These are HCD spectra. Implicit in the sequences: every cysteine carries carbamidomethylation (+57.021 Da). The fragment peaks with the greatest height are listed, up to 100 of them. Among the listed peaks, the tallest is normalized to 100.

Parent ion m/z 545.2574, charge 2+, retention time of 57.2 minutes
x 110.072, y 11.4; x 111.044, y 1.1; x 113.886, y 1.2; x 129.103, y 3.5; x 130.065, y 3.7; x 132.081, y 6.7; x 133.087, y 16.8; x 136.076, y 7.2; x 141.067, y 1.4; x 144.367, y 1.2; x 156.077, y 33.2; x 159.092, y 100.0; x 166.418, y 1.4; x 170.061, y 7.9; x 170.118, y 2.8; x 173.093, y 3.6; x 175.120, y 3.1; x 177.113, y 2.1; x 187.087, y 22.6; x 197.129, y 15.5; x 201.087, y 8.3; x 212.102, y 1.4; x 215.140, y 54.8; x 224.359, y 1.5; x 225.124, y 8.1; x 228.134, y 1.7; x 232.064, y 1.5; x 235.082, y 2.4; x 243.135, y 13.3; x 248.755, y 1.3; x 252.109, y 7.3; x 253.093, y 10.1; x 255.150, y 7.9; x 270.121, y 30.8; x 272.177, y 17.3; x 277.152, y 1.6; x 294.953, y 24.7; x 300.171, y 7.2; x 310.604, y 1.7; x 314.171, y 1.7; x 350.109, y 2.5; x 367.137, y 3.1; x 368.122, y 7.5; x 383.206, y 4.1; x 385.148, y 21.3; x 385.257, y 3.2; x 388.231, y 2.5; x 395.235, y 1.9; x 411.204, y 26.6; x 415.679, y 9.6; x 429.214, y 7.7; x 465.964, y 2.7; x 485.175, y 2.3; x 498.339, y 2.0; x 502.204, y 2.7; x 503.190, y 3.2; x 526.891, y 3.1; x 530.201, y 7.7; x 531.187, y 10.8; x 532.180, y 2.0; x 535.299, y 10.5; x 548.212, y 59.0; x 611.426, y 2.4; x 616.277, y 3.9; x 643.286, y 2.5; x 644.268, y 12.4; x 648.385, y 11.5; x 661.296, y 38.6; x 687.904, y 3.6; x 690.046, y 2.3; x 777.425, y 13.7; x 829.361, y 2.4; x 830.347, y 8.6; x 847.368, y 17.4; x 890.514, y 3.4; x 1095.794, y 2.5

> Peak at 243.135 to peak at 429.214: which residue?
The step is 186.079; tryptophan (W) has residue mass 186.079 and matches it.

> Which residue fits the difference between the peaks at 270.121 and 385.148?
A difference of 115.027 is observed; it matches aspartate (D), residue mass 115.027.

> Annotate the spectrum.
[(159.092, "imm(W)"), (548.212, "y4"), (215.140, "a2"), (661.296, "y5"), (156.077, "y1"), (270.121, "y2"), (411.204, "b3-H2O"), (385.148, "y3"), (272.177, "int LW-CO"), (243.135, "b2"), (644.268, "y5-NH3"), (110.072, "imm(H)"), (531.187, "y4-NH3"), (253.093, "y2-NH3"), (415.679, "y6-NH3++"), (830.347, "y6-NH3"), (225.124, "b2-H2O"), (429.214, "b3"), (530.201, "y4-H2O"), (368.122, "y3-NH3"), (252.109, "y2-H2O"), (136.076, "imm(Y)"), (300.171, "int LW"), (367.137, "y3-H2O"), (643.286, "y5-H2O"), (829.361, "y6-H2O")]

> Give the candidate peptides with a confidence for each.
ELWLYDNH (0.99)

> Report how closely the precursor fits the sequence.
Error in ppm: +6.9 (calculated m/z 545.2536).

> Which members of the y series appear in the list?
y1, y2, y3, y4 and y5.